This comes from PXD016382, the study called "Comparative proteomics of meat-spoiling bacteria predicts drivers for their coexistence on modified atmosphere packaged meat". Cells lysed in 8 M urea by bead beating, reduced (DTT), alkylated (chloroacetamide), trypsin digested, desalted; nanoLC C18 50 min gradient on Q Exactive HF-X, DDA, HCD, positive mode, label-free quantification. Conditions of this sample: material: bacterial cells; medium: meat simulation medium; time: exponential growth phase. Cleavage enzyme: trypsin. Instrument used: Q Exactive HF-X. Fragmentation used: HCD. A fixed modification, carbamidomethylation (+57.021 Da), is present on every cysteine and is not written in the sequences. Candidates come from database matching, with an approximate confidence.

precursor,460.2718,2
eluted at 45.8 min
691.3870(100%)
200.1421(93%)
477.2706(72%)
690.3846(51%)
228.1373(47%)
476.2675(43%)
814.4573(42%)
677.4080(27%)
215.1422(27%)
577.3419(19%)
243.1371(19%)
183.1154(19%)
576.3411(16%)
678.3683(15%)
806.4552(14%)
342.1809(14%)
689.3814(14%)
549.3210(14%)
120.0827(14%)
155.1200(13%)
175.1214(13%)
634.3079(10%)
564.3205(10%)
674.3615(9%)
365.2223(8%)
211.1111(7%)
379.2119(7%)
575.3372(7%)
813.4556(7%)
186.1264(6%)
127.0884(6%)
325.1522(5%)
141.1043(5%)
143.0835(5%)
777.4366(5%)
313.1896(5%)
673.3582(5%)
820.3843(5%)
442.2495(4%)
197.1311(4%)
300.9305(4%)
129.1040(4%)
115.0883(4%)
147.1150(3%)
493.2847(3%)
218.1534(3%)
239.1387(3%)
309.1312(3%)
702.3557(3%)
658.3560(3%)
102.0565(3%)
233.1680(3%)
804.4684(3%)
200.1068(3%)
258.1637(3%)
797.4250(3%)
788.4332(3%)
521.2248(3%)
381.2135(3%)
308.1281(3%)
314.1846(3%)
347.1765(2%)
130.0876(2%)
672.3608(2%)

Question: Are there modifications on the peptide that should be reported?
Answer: The answer is no.

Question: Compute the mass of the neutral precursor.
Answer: (m/z − 1.00728) × 2 = 918.529 Da.

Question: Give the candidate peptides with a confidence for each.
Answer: IELAQFAK
ID confidence: almost certain

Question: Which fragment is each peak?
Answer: 102.06 [immonium E], 120.08 [immonium F], 129.10 [y1-H2O], 130.09 [y1-NH3], 147.12 [y1], 200.14 [y2-H2O], 215.14 [a2], 218.15 [y2], 243.14 [b2], 365.22 [y3], 493.28 [y4], 564.32 [y5], 677.41 [y6], 788.43 [y7-H2O], 806.46 [y7]

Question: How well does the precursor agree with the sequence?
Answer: Using the theoretical m/z of 460.2660, one obtains an error of +12.6 ppm.

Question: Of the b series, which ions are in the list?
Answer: b2.

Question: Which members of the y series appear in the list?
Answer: y1, y2, y3, y4, y5, y6 and y7.